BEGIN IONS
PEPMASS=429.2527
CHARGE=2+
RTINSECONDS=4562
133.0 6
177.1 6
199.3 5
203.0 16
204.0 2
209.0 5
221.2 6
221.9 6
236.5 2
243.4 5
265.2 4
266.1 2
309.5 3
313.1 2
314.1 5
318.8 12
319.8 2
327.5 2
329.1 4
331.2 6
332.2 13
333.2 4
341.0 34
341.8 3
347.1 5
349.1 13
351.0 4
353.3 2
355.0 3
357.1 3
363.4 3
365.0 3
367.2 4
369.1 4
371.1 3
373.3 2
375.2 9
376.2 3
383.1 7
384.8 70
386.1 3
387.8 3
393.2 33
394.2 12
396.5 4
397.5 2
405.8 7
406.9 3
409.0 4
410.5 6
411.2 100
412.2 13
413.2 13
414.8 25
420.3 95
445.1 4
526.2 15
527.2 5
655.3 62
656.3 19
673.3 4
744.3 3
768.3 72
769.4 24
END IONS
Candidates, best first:
  LALDIEIA, probability 50%
  LALDLEIA, probability 50%
Neutral mass: 856.491 Da
Explained peaks (top candidate): 203.0 y2 +IA, 332.2 y3 +E, 445.1 y4 +I, 673.3 y6 +LD, 744.3 y7 +A, 413.2 b4, 526.2 b5 +I, 655.3 b6 +E, 768.3 b7 +I, 314.1 y3-H2O, 420.3 precursor-H2O 2+, 527.2 b5 13C, 656.3 b6 13C, 769.4 b7 13C

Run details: Organisms in this study: Caenorhabditis elegans and Homo sapiens. Sample conditions: material: whole worms; extract: anti-HA immunoprecipitate; method: Orbitrap Fusion, CID ion trap. Digestion protease: trypsin. Fragmentation mode: CID. Expect fragment mass errors of up to 0.5 m/z.